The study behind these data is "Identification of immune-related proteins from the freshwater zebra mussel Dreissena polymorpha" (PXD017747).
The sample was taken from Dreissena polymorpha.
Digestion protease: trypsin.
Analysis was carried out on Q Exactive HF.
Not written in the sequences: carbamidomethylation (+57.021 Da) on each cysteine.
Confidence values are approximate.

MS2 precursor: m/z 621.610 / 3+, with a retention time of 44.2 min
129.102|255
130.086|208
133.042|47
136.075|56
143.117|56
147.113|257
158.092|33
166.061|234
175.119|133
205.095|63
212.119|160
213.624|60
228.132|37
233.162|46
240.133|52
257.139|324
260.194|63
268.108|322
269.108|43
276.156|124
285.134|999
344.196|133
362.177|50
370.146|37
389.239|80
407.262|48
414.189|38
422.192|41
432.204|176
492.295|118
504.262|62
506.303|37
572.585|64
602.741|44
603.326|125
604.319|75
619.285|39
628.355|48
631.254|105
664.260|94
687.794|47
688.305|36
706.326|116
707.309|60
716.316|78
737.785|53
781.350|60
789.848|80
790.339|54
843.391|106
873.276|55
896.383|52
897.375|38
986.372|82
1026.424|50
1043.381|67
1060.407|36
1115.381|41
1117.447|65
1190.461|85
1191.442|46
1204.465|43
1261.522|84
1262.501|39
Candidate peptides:
- FHFGLGSGGCHSDDIEK - 0.99
Mods: only the fixed ones; Molecular formula: C80H115N23O27S; Intensity explained: 58%; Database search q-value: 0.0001; Protein match: Reelin (DPMN_004902, A0A9D4RW06); Position in protein: 587-603; Protein's organism: Dreissena polymorpha; Neutral mass: 1861.808 Da
Marked peaks: 285.134 b2, 257.139 a2, 147.113 y1, 129.102 y1-H2O, 130.086 y1-NH3, 432.204 b3, 276.156 y2, 706.326 y6, 843.391 y7, 631.254 y12++, 1261.522 y12, 986.372 y8-NH3, 389.239 y3, 789.848 y15++, 716.316 y14++, 1117.447 y10, 572.585 y16+++, 205.095 internal FG, 504.262 y4, 707.309 y14-H2O++, 737.785 b14++, 133.042 imm(C(cam)), 687.794 y13++, 602.741 y11++, 422.192 y7++, 619.285 y5, 414.189 b3-H2O, 228.132 internal GLG, 688.305 y6-H2O